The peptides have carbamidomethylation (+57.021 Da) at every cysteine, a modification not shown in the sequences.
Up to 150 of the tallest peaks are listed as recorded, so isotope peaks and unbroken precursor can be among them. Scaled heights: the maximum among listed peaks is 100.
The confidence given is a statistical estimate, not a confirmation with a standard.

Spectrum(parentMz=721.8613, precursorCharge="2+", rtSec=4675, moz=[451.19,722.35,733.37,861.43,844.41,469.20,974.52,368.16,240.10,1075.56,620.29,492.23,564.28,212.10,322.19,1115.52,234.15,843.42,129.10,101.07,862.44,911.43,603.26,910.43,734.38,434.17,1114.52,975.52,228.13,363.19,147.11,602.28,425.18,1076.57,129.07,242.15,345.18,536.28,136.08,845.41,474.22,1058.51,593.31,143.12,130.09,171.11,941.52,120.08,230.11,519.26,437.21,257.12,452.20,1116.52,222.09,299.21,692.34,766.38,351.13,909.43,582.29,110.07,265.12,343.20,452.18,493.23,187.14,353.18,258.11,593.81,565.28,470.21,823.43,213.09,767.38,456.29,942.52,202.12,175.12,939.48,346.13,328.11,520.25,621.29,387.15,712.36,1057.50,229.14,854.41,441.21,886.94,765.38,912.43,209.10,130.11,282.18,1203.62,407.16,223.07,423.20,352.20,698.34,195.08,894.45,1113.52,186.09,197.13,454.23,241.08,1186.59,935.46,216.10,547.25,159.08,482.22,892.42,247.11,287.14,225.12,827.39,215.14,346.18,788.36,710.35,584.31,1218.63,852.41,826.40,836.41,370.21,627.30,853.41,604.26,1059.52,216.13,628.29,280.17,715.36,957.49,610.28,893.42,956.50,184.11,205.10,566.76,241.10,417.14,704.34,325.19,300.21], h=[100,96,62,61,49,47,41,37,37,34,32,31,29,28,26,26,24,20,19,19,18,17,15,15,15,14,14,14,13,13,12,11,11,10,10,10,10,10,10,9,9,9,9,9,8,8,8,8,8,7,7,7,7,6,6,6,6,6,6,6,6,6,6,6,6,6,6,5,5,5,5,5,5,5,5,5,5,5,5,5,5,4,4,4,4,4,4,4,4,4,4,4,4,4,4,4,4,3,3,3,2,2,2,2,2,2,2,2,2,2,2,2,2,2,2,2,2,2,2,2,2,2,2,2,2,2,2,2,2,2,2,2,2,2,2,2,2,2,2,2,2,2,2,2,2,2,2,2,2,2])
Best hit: [-17.0265]-QQQTLQLQEESK [very strong, 99%]
Share of listed intensity explained: 66%
Bonds covered: 10 of 11
Source protein: Envoplakin (EVPL, Q92817)
Residues: 1607-1618
Precursor neutral mass: 1441.708 Da
Residues the ladder does not order: Q1-Q2
Fragment ions: 147.11 (y1); 234.15 (y2); 363.19 (y3); 492.23 (y4); 620.29 (y5); 733.37 (y6); 861.43 (y7); 974.52 (y8); 1075.56 (y9); 1203.62 (y10); 240.10 (b2); 368.16 (b3); 469.20 (b4); 582.29 (b5); 710.35 (b6); 823.43 (b7); 129.10 (y1-H2O); 130.09 (y1-NH3); 216.13 (y2-H2O); 345.18 (y3-H2O); 474.22 (y4-H2O); 602.28 (y5-H2O); 603.26 (y5-NH3); 715.36 (y6-H2O); 843.42 (y7-H2O); 844.41 (y7-NH3); 956.50 (y8-H2O); 957.49 (y8-NH3); 1186.59 (y10-NH3); 593.31 (y10-H2O++); 222.09 (b2-H2O); 223.07 (b2-NH3); 351.13 (b3-NH3); 451.19 (b4-H2O); 452.18 (b4-NH3); 564.28 (b5-H2O); 692.34 (b6-H2O); 212.10 (a2); 441.21 (a4); 187.14 (int TL-CO); 197.13 (int TL-H2O); 202.12 (int QT-CO); 215.14 (int TL); 230.11 (int QT); 242.15 (int LQ); 257.12 (int QQ); 258.11 (int QE); 325.19 (int QTL-H2O); 328.11 (int EES-H2O); 343.20 (int QTL); 346.13 (int EES); 370.21 (int QLQ); 387.15 (int QEE); 101.07 (imm(Q)); 130.11 (y1-H2O M+1); 241.10 (b2 M+1); 346.18 (y3-H2O M+1); 452.20 (b4-H2O M+1); 470.21 (b4 M+1); 493.23 (y4 M+1); 565.28 (b5-H2O M+1); 593.81 (y10-H2O++ M+1); 604.26 (y5-NH3 M+1); 621.29 (y5 M+1); 734.38 (y6 M+1); 845.41 (y7-NH3 M+1); 862.44 (y7 M+1); 975.52 (y8 M+1); 1076.57 (y9 M+1)

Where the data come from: Sample organism: Homo sapiens. Sample conditions: material: stimulated saliva; extract: LysC and trypsin digest; method: nano-LC C18 reversed phase, Q Exactive HF, top12 DDA HCD. Digestion enzyme: trypsin. Precursor fragmentation: HCD.